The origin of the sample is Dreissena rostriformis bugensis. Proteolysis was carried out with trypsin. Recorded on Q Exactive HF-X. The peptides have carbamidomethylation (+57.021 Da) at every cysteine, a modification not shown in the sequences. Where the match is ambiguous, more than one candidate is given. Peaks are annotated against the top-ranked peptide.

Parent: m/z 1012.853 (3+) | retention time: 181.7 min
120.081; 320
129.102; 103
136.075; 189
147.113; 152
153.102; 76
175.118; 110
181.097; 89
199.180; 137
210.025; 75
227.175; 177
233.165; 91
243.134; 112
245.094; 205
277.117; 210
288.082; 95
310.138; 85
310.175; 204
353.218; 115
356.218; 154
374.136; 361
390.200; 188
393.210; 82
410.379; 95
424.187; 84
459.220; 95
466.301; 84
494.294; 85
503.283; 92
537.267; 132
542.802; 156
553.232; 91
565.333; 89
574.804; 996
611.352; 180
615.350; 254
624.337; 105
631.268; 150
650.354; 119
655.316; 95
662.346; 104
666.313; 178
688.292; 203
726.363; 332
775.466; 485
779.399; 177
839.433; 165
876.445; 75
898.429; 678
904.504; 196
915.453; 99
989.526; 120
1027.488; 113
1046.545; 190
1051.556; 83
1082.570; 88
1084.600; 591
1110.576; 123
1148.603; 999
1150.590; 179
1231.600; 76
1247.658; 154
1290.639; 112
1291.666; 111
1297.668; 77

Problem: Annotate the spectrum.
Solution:
147.113 y1 +K
310.175 y2 +Y
494.294 y4 +AI
565.333 y5 +A
775.466 y7 +PI
904.504 y8 +E
1051.556 y9 +M(+15.99)
1148.603 y10 +P
574.804 y10²⁺
1247.658 y11 +V
624.337 y11²⁺
227.175 b2 +IL
356.218 b3 +E
503.283 b4 +F
650.354 b5 +F
779.399 b6 +E
876.445 b7 +P
989.526 b8 +L
1046.545 b9 +G
129.102 y1-H2O
1084.600 y10-CH4SO
542.802 y10-CH4SO²⁺
199.180 a2
243.134 int LE
245.094 int PM(+15.99)
277.117 int EF
288.082 int DGD
353.218 int PIAA
374.136 int PM(+15.99)E
390.200 int LEF
424.187 int EFF
459.220 int PFVD
466.301 int PIAAI
537.267 int LEFF
553.232 int EFFE
611.352 int PLGPFV
631.268 int PFVDGD
120.081 imm(F)
136.075 imm(Y)

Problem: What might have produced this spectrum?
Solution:
1. ILEFFEPLGPFVDGDIVPM(+15.99)EPIAAIYK (0.90)

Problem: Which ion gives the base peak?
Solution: The peak at m/z 1148.603 is the ion y10, which here means the last 10 residues (PMEPIAAIYK), charge 1+.

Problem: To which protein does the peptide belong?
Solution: Carboxylic ester hydrolase (DPMN_078879, A0A9D4BSI4, Dreissena polymorpha), residues 299 to 325.

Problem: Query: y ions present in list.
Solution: y1, y2, y4, y5, y7, y8, y9, y10 and y11.

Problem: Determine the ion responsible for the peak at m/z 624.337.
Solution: m/z 624.337 is labelled y11²⁺, which refers to the last 11 residues (VPMEPIAAIYK), charge 2+.